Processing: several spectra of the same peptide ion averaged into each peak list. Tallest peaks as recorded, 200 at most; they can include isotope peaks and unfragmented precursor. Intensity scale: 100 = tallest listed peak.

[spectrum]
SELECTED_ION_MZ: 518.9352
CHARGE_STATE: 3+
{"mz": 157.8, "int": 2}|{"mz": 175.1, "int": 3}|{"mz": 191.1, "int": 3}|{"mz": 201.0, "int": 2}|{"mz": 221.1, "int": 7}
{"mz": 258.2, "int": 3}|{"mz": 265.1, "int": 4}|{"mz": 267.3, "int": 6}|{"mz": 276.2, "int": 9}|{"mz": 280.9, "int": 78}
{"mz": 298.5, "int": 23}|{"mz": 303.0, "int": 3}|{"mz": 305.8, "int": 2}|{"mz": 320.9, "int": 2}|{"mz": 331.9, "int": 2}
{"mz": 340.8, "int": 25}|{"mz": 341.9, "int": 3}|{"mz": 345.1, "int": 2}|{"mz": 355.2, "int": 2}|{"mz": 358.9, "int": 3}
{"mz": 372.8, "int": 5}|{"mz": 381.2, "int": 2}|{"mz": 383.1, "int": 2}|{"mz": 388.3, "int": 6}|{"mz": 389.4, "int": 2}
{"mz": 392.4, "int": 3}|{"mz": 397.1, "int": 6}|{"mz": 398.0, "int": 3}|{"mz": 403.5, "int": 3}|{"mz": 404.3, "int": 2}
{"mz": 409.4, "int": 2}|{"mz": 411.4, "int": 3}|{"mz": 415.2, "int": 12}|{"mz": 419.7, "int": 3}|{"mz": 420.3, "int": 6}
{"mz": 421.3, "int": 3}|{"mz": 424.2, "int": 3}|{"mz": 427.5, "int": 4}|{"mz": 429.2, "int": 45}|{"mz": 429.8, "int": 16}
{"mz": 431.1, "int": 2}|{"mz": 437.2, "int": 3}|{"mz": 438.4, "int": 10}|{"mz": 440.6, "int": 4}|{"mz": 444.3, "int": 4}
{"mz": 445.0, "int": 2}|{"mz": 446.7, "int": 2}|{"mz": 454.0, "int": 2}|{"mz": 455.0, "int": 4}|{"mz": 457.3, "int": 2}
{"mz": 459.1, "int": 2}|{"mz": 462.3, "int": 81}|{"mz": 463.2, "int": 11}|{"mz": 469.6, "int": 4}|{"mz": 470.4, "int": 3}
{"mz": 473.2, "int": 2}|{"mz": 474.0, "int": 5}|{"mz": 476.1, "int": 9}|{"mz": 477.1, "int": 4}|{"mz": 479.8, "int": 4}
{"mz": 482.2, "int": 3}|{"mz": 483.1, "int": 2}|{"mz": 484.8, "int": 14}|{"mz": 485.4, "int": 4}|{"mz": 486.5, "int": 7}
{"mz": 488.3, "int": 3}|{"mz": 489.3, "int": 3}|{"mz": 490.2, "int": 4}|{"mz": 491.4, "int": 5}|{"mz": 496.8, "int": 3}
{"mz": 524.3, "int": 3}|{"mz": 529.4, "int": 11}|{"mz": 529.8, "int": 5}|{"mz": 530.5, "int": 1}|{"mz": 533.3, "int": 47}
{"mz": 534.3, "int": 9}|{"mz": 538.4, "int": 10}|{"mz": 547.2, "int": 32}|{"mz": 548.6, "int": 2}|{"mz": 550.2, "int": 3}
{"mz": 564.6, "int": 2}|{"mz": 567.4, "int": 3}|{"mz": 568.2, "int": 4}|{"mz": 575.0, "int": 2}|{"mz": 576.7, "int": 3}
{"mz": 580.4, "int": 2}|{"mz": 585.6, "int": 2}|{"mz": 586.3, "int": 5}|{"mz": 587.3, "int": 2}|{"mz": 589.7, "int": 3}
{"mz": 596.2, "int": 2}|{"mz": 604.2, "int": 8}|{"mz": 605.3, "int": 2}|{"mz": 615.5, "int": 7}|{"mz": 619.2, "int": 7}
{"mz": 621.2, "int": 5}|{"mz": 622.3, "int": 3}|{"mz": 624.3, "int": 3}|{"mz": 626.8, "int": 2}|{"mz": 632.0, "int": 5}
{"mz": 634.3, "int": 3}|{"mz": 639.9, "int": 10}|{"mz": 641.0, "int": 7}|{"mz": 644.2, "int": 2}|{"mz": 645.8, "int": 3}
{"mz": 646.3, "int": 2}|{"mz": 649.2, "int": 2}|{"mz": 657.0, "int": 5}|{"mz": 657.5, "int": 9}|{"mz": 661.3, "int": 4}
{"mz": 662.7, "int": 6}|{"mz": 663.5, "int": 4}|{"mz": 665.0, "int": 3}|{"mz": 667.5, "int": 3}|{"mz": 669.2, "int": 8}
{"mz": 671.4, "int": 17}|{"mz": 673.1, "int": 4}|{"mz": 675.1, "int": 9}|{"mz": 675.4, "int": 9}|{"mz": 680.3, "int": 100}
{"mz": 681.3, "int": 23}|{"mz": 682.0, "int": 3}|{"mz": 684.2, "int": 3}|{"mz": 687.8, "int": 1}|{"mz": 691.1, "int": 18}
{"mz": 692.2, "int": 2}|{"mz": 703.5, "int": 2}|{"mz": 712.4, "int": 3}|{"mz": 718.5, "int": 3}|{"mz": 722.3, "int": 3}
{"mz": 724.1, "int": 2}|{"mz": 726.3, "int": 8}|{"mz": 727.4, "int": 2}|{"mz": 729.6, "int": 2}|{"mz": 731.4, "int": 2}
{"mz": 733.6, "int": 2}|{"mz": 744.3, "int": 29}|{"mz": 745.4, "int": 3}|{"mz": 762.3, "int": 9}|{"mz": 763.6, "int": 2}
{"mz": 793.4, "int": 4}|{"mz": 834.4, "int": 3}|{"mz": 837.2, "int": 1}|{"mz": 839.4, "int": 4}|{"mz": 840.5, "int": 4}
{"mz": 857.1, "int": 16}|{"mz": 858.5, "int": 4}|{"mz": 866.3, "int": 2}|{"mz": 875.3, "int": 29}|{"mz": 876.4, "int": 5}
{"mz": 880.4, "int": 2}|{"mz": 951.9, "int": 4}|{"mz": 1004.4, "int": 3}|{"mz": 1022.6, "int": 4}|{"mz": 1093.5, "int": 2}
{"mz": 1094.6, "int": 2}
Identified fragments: y1 +R (175.1) | y2 +T (276.2) | y3 +W (462.3) | y4 +A (533.3) | y5 +F (680.3) | y5^2 (340.8) | y6 +I (793.4) | y7 +S (880.4) | y8^2 +A (476.1) | b6 (604.2) | b8 +AS (762.3) | b9^2 +I (438.4) | b10 +F (1022.6) | b11 +A (1093.5) | b11^2 (547.2) | b13^2 +WT (691.1) | y12-H2O^2 (675.1) | b6-H2O (586.3) | b9-H2O^2 (429.2) | b11-H2O^2 (538.4) | y3 isotope (463.2) | y4 isotope (534.3) | b6-H2O isotope (587.3) | b6 isotope (605.3) | y5 isotope (681.3)
Call: TSTNSIASIFAWTR
Posterior probability: 99%
Other possibilities: none in contention
Chemical formula: C69H107N19O22 | Intensity explained: 42% | Bond coverage: 8 of 13 | Protein match: Probable isocitrate dehydrogenase [NADP], mitochondrial (idp1, O14254) | Location: 356-369 | Order not shown by the fragments: T1-I6

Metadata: Biological source: Schizosaccharomyces pombe. Fragmentation was carried out by CID. Low-resolution MS/MS; allow 0.5 m/z on fragment masses.